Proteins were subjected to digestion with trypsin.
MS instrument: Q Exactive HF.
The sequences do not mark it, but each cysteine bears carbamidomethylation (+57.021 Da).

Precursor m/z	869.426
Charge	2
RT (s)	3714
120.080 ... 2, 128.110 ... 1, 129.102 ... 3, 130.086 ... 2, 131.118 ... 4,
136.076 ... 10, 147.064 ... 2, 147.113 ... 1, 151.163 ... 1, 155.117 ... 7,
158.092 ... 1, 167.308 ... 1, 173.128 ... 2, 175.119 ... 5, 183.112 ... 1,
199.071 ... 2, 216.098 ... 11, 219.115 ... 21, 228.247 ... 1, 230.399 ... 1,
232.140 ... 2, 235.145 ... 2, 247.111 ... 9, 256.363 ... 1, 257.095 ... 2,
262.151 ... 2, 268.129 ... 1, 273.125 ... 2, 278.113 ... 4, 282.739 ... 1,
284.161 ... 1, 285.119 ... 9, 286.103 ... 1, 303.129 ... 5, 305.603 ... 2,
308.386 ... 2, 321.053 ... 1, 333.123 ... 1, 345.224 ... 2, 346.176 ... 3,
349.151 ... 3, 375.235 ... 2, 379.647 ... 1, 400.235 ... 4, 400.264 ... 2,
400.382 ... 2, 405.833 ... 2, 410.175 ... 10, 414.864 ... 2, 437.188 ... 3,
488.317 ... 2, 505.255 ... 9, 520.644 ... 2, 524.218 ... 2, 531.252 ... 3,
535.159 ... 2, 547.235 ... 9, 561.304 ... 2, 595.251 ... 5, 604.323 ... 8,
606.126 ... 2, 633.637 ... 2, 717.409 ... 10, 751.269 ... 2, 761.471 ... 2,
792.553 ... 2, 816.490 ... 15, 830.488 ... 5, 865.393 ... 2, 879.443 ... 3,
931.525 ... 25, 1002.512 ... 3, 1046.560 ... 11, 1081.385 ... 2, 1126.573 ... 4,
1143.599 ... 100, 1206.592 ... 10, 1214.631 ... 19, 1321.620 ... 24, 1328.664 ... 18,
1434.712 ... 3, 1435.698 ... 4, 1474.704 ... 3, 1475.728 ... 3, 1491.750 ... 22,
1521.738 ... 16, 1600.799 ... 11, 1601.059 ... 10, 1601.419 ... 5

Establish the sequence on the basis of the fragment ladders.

The precursor ion at m/z 869.426 carries charge 2+, so its neutral mass is 1736.837 Da.

Take water plus a proton (19.018) as the start and read the y series from the C-terminus:
y1 175.119: +156.101 = R
y2 262.151: +87.032 = S
y3 375.235: +113.084 = L/I
y4 488.317: +113.082 = L/I
y? 816.490: +328.173 = a gap that this step does not resolve
y? 931.525: +115.035 = D
y? 1046.560: +115.035 = D
y? 1143.599: +97.039 = P
y? 1214.631: +71.032 = A
y? 1328.664: +114.033 = N
Last y ion to whole peptide (MH+): 409.18 = a gap that this step does not resolve

Beginning at a proton (1.007), read the b ions from the N-terminus:
b2 247.111: +246.104 = a gap (could be M(+15.99) + V, in either order)
b3 410.175: +163.064 = Y
b4 524.218: +114.043 = N
b5 595.251: +71.033 = A

These singly charged ions give only part of the sequence: [246.104 Da]YNAPDD[328.173 Da]LLSR. L = Leu or Ile.

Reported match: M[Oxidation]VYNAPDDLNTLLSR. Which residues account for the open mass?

- M[Oxidation]V: calculated 246.104, observed 246.104
- LNT: calculated 328.175, observed 328.173
Total: 1736.840 Da calculated, 1736.837 Da from the precursor.

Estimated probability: 0.99
Fragment assignments:
136.076  Y immonium
158.092  y1-NH3
175.119  y1
183.112  b2-CH4SO
216.098  internal NT
219.115  a2
247.111  b2
262.151  y2
278.113  internal YN
346.176  b3-CH4SO
349.151  internal YNA
375.235  y3
400.235  y7-NH3 2+
410.175  b3
488.317  y4
524.218  b4
531.252  b5-CH4SO
595.251  b5
816.490  y7
931.525  y8
1046.560  y9
1126.573  y10-NH3
1143.599  y10
1214.631  y11
1328.664  y12
1474.704  y13-NH3
1491.750  y13